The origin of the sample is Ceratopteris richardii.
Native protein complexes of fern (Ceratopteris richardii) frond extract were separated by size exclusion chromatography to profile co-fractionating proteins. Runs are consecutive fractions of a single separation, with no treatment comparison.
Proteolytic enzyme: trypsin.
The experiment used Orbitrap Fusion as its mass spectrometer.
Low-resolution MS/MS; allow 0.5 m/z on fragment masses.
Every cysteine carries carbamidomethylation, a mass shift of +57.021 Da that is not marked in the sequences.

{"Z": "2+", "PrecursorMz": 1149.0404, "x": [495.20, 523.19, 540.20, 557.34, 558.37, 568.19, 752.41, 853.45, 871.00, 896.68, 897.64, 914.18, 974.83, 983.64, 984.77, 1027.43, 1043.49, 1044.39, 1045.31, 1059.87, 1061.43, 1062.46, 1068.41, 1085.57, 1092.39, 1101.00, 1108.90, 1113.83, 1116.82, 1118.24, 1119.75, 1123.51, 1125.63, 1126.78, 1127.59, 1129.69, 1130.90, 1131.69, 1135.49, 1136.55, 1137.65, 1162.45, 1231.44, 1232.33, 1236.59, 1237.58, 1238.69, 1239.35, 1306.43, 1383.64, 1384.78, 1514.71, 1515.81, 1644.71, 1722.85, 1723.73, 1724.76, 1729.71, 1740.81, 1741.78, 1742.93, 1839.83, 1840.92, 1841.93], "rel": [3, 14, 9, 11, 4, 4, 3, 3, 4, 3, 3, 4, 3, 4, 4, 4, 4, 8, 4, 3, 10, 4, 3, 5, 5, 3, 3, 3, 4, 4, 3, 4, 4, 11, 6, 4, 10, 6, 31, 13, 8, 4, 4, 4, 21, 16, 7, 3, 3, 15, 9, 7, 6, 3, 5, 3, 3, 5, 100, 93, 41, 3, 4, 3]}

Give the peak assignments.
{"y4": 568.19, "y6": 752.41, "y7": 853.45, "y10": 1135.49, "y11": 1236.59, "y12": 1383.64, "y13": 1514.71, "y15": 1740.81, "y15^2": 871.00, "y16": 1839.83, "b6": 557.34, "b10": 1061.43, "b11": 1162.45, "b17": 1729.71, "y15-H2O": 1722.85, "b6-NH3": 540.20, "b10-H2O": 1043.49, "b10-NH3": 1044.39, "b6 13C": 558.37, "b10-NH3 13C": 1045.31, "b10 13C": 1062.46, "y10 13C": 1136.55, "y11 13C": 1237.58, "y12 13C": 1384.78, "y13 13C": 1515.81, "y15 13C": 1741.78, "y16 13C": 1840.92}

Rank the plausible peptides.
TGGNQVPEMFTPANTAIYEEK
Estimated probability: 99%
Lower-ranked matches: none close

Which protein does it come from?
Tyrosinase copper-binding domain-containing protein (KP509_05G097300, A0A8T2UP64), residues 187 to 207.

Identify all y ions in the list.
y4, y6, y7, y10, y11, y12, y13, y15 and y16.